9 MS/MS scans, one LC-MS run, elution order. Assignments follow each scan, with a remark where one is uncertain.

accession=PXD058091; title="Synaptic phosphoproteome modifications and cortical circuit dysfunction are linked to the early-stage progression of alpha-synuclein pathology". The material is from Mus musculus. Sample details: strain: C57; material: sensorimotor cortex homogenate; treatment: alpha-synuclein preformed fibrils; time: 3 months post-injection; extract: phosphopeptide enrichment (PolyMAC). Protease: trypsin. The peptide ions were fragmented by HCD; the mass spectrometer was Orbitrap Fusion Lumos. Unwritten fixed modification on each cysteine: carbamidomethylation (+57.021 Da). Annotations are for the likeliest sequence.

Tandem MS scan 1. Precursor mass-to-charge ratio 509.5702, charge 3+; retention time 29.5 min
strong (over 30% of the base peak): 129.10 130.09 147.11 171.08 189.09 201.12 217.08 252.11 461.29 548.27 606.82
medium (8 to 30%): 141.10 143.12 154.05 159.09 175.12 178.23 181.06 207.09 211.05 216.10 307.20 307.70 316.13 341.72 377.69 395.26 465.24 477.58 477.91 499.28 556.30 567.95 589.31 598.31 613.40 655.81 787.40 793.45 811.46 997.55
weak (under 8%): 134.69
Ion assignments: y1-18 (129.10); y1-17 (130.09); y1 (147.11); imm. W (159.09); a2 (189.09); int(TN) (216.10); b2 (217.08); y5^2 (307.20); int(WE) (316.13); y6-98^2 (341.72); y8-98^2 (499.28); y9-98^2 (556.30); y10-98^2 (606.82); y5 (613.40); y10^2 (655.81); y7-98 (811.46); y8-98 (997.55)
Proposed peptide: SETNWES[Phospho]PKQIK
How sure: firm, 99%
Calculated mass: 1525.6814 Da
Cleavages seen: 3 of 11

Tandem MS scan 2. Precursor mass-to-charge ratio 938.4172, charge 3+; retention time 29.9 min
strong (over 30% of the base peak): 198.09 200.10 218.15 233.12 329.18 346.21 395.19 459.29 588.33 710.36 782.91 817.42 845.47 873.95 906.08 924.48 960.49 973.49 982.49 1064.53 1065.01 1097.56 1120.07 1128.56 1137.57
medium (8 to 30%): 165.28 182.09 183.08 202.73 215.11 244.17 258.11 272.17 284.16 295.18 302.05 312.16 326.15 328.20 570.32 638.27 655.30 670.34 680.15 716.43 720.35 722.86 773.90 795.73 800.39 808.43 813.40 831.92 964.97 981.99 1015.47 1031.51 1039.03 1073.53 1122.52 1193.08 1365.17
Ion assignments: b3-98 (198.09); int(AQ) (200.10); y2 (218.15); int(QE) (258.11); b4-98 (326.15); y3-18 (328.20); y3-17 (329.18); y3 (346.21); y4 (459.29); y5-18 (570.32); y5 (588.33); b7-98 (655.30); y6 (716.43); y13-18^2 (773.90); y13^2 (782.91); y14-98^2 (817.42); y7 (845.47); y15-98^2 (873.95); y16-98^2 (924.48); y8 (960.49); y17-98^2 (981.99); y17-98^2 13C (982.49); y9 (1097.56); y19-17^2 (1122.52)
Proposed peptide: GS[Phospho]AQESLDTIS[Phospho]PKNQHDEKELQAK
How sure: fair, 70%
Alternatives: GSAQES[Phospho]LDTIS[Phospho]PKNQHDEKELQAK (speculative, 30%)
The site of the modification is ambiguous.

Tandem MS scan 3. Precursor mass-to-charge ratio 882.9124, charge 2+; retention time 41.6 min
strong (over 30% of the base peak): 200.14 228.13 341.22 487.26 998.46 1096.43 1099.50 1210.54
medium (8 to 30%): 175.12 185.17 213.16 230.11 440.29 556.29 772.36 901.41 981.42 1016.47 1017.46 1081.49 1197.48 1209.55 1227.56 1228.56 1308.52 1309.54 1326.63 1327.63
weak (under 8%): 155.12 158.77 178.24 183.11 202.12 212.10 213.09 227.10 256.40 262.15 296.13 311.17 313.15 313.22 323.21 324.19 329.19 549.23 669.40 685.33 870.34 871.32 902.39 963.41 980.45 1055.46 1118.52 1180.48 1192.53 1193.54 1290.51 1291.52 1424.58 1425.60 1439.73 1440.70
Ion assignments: y1 (175.12); int(LV-28) (185.17); a2 (200.14); int(QT-28) (202.12); int(QT-18) (212.10); int(LV) (213.16); int(PE) (227.10); b2 (228.13); int(QT) (230.11); y2 (262.15); int(VQT-18) (311.17); int(PQS) (313.15); a3 (313.22); b3-18 (323.21); b3-17 (324.19); int(VQT) (329.19); b3 (341.22); b4 (440.29); y4 (487.26); y5-98 (556.29); b6 (669.40); y6-98 (685.33); y7-98 (772.36); y7 (870.34); y8-98 (901.41); y9-98 (998.46); y9 (1096.43); y10-98 (1099.50); y10 (1197.48); y11-98 (1227.56); y11-98 13C (1228.56); y11-17 (1308.52); y12-98 (1326.63); y12-98 13C (1327.63)
Proposed peptide: NILVQTPESES[Phospho]PQSR
How sure: good, 95%
Alternatives: NILVQTPES[Phospho]ESPQSR (speculative, 5%)
The site of the modification is ambiguous.
Calculated mass: 1763.8091 Da
Cleavages seen: 9 of 14

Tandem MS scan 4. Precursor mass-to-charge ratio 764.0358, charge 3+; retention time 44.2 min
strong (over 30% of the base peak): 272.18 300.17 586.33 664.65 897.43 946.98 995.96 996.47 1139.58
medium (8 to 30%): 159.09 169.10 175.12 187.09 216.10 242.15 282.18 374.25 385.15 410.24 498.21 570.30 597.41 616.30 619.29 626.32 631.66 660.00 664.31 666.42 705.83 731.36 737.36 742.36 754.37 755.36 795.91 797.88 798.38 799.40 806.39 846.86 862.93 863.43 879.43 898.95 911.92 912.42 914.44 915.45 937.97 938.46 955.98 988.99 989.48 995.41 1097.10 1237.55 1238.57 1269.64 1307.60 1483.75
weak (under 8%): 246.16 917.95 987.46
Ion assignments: imm. W (159.09); int(PA) (169.10); y1 (175.12); int(QS) (216.10); int(LQ) (242.15); y2 (246.16); a2 (272.18); int(PAL) (282.18); b2 (300.17); y3 (374.25); int(PALQ) (410.24); y11-98^2 (570.30); y5 (586.33); y11^2 (619.29); y18^3 (664.31); y18^3 13C (664.65); p-98^3 (731.36); y14-98^2 (742.36); y8-98 (799.40); y15-98^2 (806.39); y15-17^2 (846.86); y16-98^2 (862.93); y16-98^2 13C (863.43); y16^2 (911.92); y16^2 13C (912.42); y9-98 (914.44); y18-98^2 (946.98); y18-17^2 (987.46); y18^2 (995.96); y18^2 13C (996.47); y11-98 (1139.58); y11 (1237.55)
Proposed peptide: IWPALQSQEPKDSGS[Phospho]PDKAR
How sure: fair, 80%
Alternatives: IWPALQSQEPKDS[Phospho]GSPDKAR (speculative, 20%)
The site of the modification is ambiguous.

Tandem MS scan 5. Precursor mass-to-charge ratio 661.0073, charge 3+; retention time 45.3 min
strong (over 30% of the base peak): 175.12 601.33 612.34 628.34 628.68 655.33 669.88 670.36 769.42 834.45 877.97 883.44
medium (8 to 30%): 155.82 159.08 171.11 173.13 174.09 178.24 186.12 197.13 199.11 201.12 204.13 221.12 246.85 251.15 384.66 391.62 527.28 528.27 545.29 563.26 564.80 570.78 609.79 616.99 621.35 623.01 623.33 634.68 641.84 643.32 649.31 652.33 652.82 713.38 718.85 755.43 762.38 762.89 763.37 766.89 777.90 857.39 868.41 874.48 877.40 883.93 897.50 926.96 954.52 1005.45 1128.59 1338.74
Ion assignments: int(SL-28) (173.13); y1 (175.12); int(GK) (186.12); b2-17 (199.11); int(SL) (201.12); b4-17^2 (221.12); y6^2 (384.66); b5-18 (527.28); b5-17 (528.27); b5 (545.29); y11-98^2 (564.80); y5 (601.33); y12-98^2 (621.35); p-17^3 (655.33); y13-98^2 (669.88); y6-98 (670.36); y14-98^2 (713.38); b7 (755.43); y14^2 (762.38); y14^2 13C (762.89); y7-98 (769.42); y15-98^2 (777.90); y16-98^2 (834.45); y17-98^2 (877.97); y16^2 (883.44); y17^2 (926.96); y11-98 (1128.59); y13-98 (1338.74)
Proposed peptide: KSLESPLSSGKVS[Phospho]PESIR
How sure: firm, 99%
Calculated mass: 1979.9929 Da
Cleavages seen: 8 of 17

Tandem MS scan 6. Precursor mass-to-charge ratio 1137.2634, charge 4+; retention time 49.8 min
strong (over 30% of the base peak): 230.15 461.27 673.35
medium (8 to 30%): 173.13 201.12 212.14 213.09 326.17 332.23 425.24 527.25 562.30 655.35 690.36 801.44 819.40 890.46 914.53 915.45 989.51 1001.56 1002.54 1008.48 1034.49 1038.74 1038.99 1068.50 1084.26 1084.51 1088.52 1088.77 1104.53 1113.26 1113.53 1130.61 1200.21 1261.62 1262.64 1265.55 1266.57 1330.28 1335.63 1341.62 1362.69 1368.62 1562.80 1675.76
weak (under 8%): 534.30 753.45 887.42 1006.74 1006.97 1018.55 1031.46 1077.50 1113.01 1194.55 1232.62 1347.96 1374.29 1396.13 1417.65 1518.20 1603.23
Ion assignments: a2 (173.13); b2 (201.12); int(PDL) (326.17); y3 (332.23); int(PDLV) (425.24); y4 (461.27); int(PDEGK) (527.25); int(PDLVH) (562.30); y6-18 (655.35); y6 (673.35); b7 (753.45); y7 (801.44); y8 (914.53); y9 (1001.56); b9 (1018.55); y10 (1130.61); y11 (1261.62); y12 (1362.69); y14 (1562.80)
Proposed peptide: VTKPDLVHQEAVDKEES[Phospho]YES[Phospho]SGEHESLTMESLKPDEGKK
How sure: speculative, 20%
Alternatives: VTKPDLVHQEAVDKEES[Phospho]YESS[Phospho]GEHESLTMESLKPDEGKK (speculative, 15%); VTKPDLVHQEAVDKEESYES[Phospho]S[Phospho]GEHESLTMESLKPDEGKK (speculative, 15%); VTKPDLVHQEAVDKEES[Phospho]Y[Phospho]ESSGEHESLTMESLKPDEGKK (speculative, 10%)
The site of the modification is ambiguous.

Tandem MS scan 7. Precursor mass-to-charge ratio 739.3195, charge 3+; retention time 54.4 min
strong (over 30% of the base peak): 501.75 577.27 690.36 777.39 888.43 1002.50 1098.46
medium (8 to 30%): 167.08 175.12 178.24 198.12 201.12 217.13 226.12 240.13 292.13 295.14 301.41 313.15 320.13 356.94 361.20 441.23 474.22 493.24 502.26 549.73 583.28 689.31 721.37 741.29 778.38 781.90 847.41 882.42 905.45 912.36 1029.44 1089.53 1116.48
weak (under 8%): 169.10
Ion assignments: y1 (175.12); int(PQ-28) (198.12); int(SL) (201.12); int(PQ) (226.12); int(SPQ-18) (295.14); int(SPQ) (313.15); b3-18 (320.13); y2 (361.20); y8-17^2 (493.24); y8^2 (501.75); y4 (577.27); y5 (690.36); y6 (777.39); y16-98^2 (847.41); y7 (905.45); y8 (1002.50); b11-98 (1029.44); y9 (1089.53); b12-98 (1116.48)
Proposed peptide: SSYSS[Phospho]QHGGGVSPQSLSEWR
How sure: tentative, 40%
Alternatives: S[Phospho]SYSSQHGGGVSPQSLSEWR (speculative, 20%); SS[Phospho]YSSQHGGGVSPQSLSEWR (speculative, 15%); SSYS[Phospho]SQHGGGVSPQSLSEWR (speculative, 10%)
The site of the modification is ambiguous.

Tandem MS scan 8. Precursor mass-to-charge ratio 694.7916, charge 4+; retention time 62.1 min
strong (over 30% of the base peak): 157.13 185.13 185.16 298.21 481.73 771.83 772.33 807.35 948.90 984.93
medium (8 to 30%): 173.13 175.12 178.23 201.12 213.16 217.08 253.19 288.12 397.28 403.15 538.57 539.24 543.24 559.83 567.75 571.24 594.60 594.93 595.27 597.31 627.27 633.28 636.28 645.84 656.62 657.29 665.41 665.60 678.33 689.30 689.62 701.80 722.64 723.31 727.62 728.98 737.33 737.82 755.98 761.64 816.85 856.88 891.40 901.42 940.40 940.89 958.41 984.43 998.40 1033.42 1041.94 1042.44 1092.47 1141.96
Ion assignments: a2 (157.13); int(VT-28) (173.13); y1 (175.12); b2 (185.13); int(LV-28) (185.16); int(VT) (201.12); int(LV) (213.16); int(TD) (217.08); int(TDA) (288.12); b3 (298.21); b4 (397.28); int(TDAD) (403.15); y7^2 (481.73); y8^2 (539.24); y9^2 (567.75); y10-18^2 (627.27); y10^2 (636.28); y11^2 (701.80); y12^2 (737.33); y13-98^2 (771.83); y13-98^2 13C (772.33); y14-98^2 (807.35); y15-98^2 (856.88); y16-98^2 (940.40); y18-98^2 (1033.42)
Proposed peptide: LALVTDADS[Phospho]VAS[Phospho]AMHGDSHDRYER
How sure: good, 95%
Calculated mass: 2775.1361 Da
Cleavages seen: 10 of 23

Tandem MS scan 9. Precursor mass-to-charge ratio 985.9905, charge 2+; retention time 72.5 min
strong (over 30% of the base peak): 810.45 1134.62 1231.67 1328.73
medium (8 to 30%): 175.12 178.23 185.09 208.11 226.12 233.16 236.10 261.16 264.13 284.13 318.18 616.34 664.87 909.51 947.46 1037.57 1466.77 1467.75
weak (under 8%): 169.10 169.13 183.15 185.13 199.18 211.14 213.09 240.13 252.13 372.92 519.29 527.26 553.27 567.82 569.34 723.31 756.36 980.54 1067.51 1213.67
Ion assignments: y1 (175.12); int(PS) (185.09); int(PGA) (226.12); a2 (233.16); int(PPG) (252.13); b2 (261.16); b3 (318.18); y11^2 (519.29); y12^2 (567.82); y5 (569.34); y13^2 (616.34); y14^2 (664.87); y8 (810.45); y9 (909.51); y10 (980.54); y11 (1037.57); y12 (1134.62); y13-18 (1213.67); y13 (1231.67); y14 (1328.73)
Proposed peptide: LFGASS[Phospho]PPPGAVPSGPPLSR
How sure: fair, 75%
Alternatives: LFGAS[Phospho]SPPPGAVPSGPPLSR (speculative, 20%)
The site of the modification is ambiguous.